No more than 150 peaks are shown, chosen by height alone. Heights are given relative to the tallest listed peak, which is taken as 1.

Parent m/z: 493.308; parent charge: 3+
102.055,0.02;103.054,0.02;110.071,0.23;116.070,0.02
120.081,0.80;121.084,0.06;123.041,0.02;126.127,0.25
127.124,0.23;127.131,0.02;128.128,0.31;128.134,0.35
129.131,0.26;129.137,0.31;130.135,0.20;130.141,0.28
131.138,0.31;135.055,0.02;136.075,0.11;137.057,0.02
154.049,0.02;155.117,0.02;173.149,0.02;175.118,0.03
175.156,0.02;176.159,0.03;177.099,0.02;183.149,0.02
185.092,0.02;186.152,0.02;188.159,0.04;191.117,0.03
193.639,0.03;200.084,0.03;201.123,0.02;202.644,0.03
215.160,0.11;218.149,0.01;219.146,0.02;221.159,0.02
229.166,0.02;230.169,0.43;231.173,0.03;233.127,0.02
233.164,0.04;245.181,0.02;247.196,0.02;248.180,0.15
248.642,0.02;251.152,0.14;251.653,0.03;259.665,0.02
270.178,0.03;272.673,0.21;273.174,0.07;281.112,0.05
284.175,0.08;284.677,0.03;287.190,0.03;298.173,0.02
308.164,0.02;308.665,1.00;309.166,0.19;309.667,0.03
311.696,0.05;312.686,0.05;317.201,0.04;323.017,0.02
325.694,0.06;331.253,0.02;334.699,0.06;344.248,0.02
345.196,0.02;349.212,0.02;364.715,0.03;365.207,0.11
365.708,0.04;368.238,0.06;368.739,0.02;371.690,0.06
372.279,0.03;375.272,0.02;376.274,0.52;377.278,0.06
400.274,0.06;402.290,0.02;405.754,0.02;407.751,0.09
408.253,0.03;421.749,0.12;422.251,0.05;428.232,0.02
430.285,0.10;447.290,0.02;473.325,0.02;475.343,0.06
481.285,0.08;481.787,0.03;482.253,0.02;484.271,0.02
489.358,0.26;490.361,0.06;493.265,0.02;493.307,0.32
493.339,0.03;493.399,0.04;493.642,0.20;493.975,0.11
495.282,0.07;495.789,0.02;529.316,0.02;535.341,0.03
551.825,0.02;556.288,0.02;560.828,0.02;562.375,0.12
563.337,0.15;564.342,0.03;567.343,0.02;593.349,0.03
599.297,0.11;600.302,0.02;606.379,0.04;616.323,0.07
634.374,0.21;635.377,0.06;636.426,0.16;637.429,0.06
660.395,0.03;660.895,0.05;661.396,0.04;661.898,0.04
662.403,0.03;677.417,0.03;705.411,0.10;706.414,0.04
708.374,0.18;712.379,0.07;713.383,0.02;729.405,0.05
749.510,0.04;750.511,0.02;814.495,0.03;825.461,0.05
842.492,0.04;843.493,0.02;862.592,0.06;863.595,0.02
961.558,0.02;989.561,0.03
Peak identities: {"376.274": "y1", "489.358": "y2", "245.181": "y2^2", "636.426": "y3", "749.510": "y4", "862.592": "y5", "193.639": "b1^2", "251.152": "b2^2", "616.323": "b3", "308.665": "b3^2", "729.405": "b4", "365.207": "b4^2", "842.492": "b5", "421.749": "b5^2", "989.561": "b6", "495.282": "b6^2", "551.825": "b7^2", "484.271": "b2-NH3", "599.297": "b3-NH3", "712.379": "b4-NH3", "825.461": "b5-NH3", "814.495": "a5", "961.558": "a6", "493.307": "prec^3", "120.081": "F immonium", "230.169": "whole tag", "126.127": "tag reporter", "127.124": "tag reporter", "127.131": "tag reporter", "128.128": "tag reporter", "128.134": "tag reporter", "129.131": "tag reporter", "129.137": "tag reporter", "130.135": "tag reporter", "130.141": "tag reporter", "131.138": "tag reporter", "121.084": "F immonium M+1", "231.173": "whole tag M+1", "251.653": "b2^2 M+1", "309.166": "b3^2 M+1", "309.667": "b3^2 M+2", "365.708": "b4^2 M+1", "377.278": "y1 M+1", "422.251": "b5^2 M+1", "490.361": "y2 M+1", "493.642": "prec^3 M+1", "493.975": "prec^3 M+2", "600.302": "b3-NH3 M+1", "637.429": "y3 M+1", "713.383": "b4-NH3 M+1", "750.511": "y4 M+1", "843.493": "b5 M+1", "863.595": "y5 M+1"}
ID: (tmt)-RDDLLFLK(tmt)
Match probability: 99%
Lower-ranked matches: -
Modifications: a TMT 6/10/11-plex tag on the N-terminus and a TMT 6/10/11-plex tag on K8 | Chemical formula: C63[13C]8H118N14[15N]2O17 | Monoisotopic mass: 1476.9070 Da | Explained intensity: 65% | Bond coverage: 7 of 7 | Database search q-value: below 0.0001 | Organism: Mus musculus | Precursor neutral mass: 1476.902 Da | Order not shown by the fragments: none

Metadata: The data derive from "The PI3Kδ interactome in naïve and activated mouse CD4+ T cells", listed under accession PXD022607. The origin of the sample is Mus musculus. Recorded for this sample: material: CD4+ T cell blasts; extract: streptavidin affinity purification; mixed: p110δ-AviTag vs control pull-down, unstimulated vs TCR-stimulated. Digestion was done with trypsin. Fragmentation: HCD; instrument: Q Exactive Plus.